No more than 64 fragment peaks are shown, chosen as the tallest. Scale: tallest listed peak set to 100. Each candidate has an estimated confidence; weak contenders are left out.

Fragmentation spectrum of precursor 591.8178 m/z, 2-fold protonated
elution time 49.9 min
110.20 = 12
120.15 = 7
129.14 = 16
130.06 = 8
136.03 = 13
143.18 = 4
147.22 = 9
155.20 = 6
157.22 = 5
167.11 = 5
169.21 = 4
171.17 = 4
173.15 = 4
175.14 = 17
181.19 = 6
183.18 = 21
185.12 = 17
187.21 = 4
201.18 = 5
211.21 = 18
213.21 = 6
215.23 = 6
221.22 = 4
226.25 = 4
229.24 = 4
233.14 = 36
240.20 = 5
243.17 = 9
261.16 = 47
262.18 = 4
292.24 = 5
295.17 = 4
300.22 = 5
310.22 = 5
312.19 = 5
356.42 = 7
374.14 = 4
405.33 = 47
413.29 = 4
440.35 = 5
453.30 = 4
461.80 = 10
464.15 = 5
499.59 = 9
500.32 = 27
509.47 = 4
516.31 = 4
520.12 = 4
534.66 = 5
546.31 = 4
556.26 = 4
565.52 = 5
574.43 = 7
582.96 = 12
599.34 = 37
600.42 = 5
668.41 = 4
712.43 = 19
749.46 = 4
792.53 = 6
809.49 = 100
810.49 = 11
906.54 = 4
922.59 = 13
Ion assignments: y1 (175.14), y2 (312.19), y3 (413.29), y4 (500.32), y5 (599.34), y5^2 (300.22), y6 (712.43), y7 (809.49), y7^2 (405.33), y8 (922.59), y8^2 (461.80), b2 (261.16), b3 (374.14), y1-H2O (157.22), y2-NH3 (295.17), y7-NH3 (792.53), b2-H2O (243.17), a2 (233.14), precursor-H2O^2 (582.96), imm. H (110.20), y5 13C (600.42), y7 13C (810.49)
Possible sequences: {"EMLPLVSTHR": "firm, 99%"}
Modifications: none | Error: -1.4 ppm | Measured neutral mass: 1181.621 Da

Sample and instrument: Sample details: organism: Salmonella enterica serovar Typhimurium; material: cells; medium: M9CA medium with glucose. Enzyme: trypsin. Run on Orbitrap Fusion Lumos. Fragments were measured at unit resolution, so match them within 0.5 m/z.